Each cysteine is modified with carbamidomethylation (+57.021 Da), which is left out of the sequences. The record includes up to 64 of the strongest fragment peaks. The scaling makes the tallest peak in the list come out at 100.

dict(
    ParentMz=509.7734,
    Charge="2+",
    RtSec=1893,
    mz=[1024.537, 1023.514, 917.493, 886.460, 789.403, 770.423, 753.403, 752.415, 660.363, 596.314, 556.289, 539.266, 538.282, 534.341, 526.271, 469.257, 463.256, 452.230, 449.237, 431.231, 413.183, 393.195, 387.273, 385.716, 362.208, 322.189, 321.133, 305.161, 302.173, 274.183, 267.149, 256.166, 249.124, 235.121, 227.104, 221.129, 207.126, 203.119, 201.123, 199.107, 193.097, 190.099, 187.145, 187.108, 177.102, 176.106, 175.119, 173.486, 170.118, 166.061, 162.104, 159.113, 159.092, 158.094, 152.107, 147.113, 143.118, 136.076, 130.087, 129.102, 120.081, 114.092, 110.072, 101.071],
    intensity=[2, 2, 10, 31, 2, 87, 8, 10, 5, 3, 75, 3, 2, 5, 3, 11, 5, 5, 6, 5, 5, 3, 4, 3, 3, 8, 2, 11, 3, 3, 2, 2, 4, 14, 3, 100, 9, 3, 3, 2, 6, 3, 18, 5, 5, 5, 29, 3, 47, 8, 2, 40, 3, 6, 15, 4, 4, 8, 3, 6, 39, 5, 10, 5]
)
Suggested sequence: TFK(+86.04)SFFR, strong, 90%
Chemical formula: C50H71N11O12 | Theoretical neutral mass: 1017.5284 Da | Mass error: +3.8 ppm | Share of listed intensity explained: 57% | Bond coverage: 6 of 6 | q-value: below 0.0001 | Organism: Mus musculus | Order not shown by the fragments: none
Explained peaks: {"a2": 221.129, "y5": 770.423, "y4": 556.289, "F immonium": 120.081, "y1": 175.119, "y3": 469.257, "y2-NH3": 305.161, "y5-H2O": 752.415, "y6": 917.493, "y2": 322.189, "y5-NH3": 753.403, "y1-NH3": 158.094, "y3-NH3": 452.230, "b3": 463.256, "b2": 249.124, "y5^2": 385.716, "internal FK(+86.04)SF": 596.314, "internal K(+86.04)S": 302.173, "internal FK(+86.04)": 362.208, "y4-NH3": 539.266, "y4-H2O": 538.282}

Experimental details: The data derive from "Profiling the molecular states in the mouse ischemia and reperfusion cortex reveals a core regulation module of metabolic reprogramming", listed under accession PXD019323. Sample from Mus musculus. Proteins were digested with trypsin. The mass spectrometer used was Q Exactive Plus, with HCD as the fragmentation method.